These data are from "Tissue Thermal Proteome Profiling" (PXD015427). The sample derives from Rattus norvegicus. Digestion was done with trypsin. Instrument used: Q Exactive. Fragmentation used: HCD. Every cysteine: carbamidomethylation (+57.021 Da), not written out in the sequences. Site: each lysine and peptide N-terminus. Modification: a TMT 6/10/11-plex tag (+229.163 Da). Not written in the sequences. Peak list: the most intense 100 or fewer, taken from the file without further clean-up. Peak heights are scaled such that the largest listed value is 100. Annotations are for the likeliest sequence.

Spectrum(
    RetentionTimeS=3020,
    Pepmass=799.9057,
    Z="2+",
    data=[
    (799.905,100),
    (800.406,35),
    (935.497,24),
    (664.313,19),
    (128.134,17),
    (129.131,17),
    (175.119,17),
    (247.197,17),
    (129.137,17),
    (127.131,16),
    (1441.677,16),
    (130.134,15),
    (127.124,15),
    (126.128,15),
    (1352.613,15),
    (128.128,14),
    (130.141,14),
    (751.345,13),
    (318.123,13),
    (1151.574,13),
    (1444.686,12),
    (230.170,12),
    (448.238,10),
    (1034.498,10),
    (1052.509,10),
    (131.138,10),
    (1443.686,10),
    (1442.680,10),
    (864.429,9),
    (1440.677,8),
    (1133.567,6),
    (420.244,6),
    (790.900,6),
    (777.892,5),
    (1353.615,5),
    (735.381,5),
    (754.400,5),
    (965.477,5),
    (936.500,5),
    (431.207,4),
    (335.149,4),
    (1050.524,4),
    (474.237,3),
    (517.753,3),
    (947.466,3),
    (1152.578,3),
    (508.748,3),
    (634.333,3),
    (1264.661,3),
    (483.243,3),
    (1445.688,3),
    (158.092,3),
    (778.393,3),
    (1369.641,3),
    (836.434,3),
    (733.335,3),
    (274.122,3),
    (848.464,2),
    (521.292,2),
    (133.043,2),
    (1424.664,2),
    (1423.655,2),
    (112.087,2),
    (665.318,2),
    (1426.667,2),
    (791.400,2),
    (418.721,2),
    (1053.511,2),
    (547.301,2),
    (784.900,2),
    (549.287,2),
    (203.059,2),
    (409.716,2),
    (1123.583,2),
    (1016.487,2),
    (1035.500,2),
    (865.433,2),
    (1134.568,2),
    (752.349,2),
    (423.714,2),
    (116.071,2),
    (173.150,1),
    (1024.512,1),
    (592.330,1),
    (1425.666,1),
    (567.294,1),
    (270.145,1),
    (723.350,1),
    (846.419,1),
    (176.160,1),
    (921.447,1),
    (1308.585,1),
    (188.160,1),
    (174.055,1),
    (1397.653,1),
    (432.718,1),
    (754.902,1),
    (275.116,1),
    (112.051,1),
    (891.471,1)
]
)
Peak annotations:
175.119  y1
335.149  y2
547.301  y4
634.333  y5
735.381  y6
848.464  y7
935.497  y8
1050.524  y9
448.238  b1
549.287  b2
664.313  b3
751.345  b4
864.429  b5
965.477  b6
1052.509  b7
1151.574  b8
1264.661  b9
158.092  y1-NH3
318.123  y2-NH3
431.207  y3-NH3
733.335  b4-H2O
846.419  b5-H2O
947.466  b6-H2O
1034.498  b7-H2O
1133.567  b8-H2O
420.244  a1
521.292  a2
723.350  a4
836.434  a5
1024.512  a7
1123.583  a8
790.900  prec-H2O++
799.905  prec++
274.122  int(IC)
112.087  Imm-R-NH3
133.043  Imm-C(cam)
230.170  intact tag
126.128  reporter
127.124  reporter
127.131  reporter
128.128  reporter
128.134  reporter
129.131  reporter
129.137  reporter
130.134  reporter
130.141  reporter
131.138  reporter
665.318  b3 isotope
752.349  b4 isotope
791.400  prec-H2O++ isotope
800.406  prec++ isotope
865.433  b5 isotope
936.500  y8 isotope
1035.500  b7-H2O isotope
1053.511  b7 isotope
1134.568  b8-H2O isotope
1152.578  b8 isotope
Peptide call: W[Dioxidation]TDSITSVICR
Match confidence: 90%
Other contenders: none in contention
PTMs: dioxidation on W1; Calculated monoisotopic mass: 1597.7973 Da; Intensity explained: 77%; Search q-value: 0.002; Protein: Sushi domain containing 2 (Susd2, A0A0G2K0Q8); Position in protein: 83-93; Neutral mass: 1597.797 Da; Order taken from the database: none